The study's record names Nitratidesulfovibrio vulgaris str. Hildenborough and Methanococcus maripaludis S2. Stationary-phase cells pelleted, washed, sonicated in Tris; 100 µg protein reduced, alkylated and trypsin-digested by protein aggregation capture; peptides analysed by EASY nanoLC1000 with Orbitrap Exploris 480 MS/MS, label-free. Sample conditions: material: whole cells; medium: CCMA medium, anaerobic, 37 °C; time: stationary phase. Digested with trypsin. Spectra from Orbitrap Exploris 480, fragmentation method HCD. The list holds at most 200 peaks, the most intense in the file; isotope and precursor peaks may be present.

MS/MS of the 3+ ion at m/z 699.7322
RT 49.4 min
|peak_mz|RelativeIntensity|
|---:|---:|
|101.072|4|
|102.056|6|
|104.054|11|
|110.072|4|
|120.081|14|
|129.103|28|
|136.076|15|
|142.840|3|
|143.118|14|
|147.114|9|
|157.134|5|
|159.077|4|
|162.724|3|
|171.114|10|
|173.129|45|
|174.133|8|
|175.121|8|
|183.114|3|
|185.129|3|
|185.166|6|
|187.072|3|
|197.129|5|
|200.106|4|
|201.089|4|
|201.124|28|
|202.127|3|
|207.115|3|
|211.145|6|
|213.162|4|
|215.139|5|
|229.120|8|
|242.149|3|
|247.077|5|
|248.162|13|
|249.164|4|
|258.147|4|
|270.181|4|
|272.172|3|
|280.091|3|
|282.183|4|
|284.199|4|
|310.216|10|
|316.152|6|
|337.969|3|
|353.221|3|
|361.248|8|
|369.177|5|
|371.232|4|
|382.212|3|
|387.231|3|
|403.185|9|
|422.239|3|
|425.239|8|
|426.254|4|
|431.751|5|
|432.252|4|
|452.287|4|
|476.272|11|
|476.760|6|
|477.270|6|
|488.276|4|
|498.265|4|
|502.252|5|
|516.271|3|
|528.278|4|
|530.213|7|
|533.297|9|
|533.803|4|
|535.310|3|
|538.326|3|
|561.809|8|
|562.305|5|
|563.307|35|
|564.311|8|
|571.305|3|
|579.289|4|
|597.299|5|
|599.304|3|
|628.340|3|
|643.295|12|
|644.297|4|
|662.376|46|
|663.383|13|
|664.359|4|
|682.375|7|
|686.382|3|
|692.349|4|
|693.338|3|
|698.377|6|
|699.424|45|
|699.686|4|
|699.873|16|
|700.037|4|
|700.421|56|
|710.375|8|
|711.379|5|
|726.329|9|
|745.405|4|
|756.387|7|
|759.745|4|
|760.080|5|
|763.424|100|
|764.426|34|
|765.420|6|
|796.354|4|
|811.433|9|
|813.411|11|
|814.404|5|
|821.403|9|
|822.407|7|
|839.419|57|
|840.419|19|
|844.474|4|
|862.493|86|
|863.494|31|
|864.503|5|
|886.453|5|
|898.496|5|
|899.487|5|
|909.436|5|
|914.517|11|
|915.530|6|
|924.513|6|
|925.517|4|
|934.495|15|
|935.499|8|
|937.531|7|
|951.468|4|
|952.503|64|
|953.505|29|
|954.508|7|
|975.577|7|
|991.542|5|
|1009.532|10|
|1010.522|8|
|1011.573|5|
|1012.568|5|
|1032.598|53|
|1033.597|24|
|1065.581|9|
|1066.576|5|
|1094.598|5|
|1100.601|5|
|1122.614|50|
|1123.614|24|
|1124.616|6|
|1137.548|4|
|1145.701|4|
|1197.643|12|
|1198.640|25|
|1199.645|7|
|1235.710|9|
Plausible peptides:
- LPVIDGDELLGIVTVSDITK - 0.99
Modifications: none | Formula: C94H161N21O32 | Protein: CBS domain-containing protein (MMP1251, Q6LXU6) | Protein positions: 105-124 | Protein's organism: Methanococcus maripaludis | Residues whose order the peaks leave open: L1-P2, I4-D5, G6-D7
Matched peaks:
mz,ion
102.056,immonium E
129.103,y1-H2O
143.118,int LG-CO
147.114,y1
171.114,int LG
173.129,int VT-CO
174.133,int VT-CO isotope
183.114,int VT-H2O
185.166,int VI-CO
197.129,int PV
201.124,int VT
202.127,int VT isotope
211.145,b2
213.162,int VI
215.139,int IT
229.120,int ID
248.162,y2
249.164,y2 isotope
270.181,int GIV
284.199,int LLG
310.216,b3
316.152,int SDI
361.248,y3
371.232,int GIVT
382.212,y7 2+
403.185,int TVSD
425.239,int PVID
431.751,y8 2+
432.252,y8 2+ isotope
476.272,y4
538.326,b5
563.307,y5
564.311,y5 isotope
662.376,y6
663.383,y6 isotope
710.375,b7
711.379,b7 isotope
763.424,y7
764.426,y7 isotope
821.403,b8-H2O
822.407,b8-H2O isotope
839.419,b8
840.419,b8 isotope
844.474,y8-H2O
862.493,y8
863.494,y8 isotope
864.503,y8 2nd isotope
924.513,a9
925.517,a9 isotope
934.495,b9-H2O
935.499,b9-H2O isotope
952.503,b9
953.505,b9 isotope
954.508,b9 2nd isotope
975.577,y9
1032.598,y10
1033.597,y10 isotope
1065.581,b10
1066.576,b10 isotope
1122.614,b11
1123.614,b11 isotope
1124.616,b11 2nd isotope